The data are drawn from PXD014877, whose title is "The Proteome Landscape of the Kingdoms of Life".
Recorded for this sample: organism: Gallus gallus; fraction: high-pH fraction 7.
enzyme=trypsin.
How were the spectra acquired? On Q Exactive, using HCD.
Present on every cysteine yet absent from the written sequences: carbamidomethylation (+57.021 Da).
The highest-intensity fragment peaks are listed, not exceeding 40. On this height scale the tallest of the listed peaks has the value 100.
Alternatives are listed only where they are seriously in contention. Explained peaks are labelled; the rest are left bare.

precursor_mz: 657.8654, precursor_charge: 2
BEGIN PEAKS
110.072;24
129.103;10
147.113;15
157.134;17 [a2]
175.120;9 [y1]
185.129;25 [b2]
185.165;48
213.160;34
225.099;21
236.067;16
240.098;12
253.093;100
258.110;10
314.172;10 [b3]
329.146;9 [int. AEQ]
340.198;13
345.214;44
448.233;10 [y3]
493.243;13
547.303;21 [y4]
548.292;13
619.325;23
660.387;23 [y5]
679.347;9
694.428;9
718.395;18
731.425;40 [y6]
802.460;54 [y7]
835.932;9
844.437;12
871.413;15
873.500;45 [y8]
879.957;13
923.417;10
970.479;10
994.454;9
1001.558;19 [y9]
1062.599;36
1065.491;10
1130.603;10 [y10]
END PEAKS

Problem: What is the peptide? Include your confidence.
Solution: LAEQAAAIVCLR
Assignment confidence: 99%

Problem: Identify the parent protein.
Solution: tRNA-dihydrouridine(20) synthase [NAD(P)+]-like (DUS2, Q9NX74, Homo sapiens), residues 421 to 432; number of other genes with the same peptide: 5.

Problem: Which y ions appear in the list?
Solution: y1, y3, y4, y5, y6, y7, y8, y9 and y10.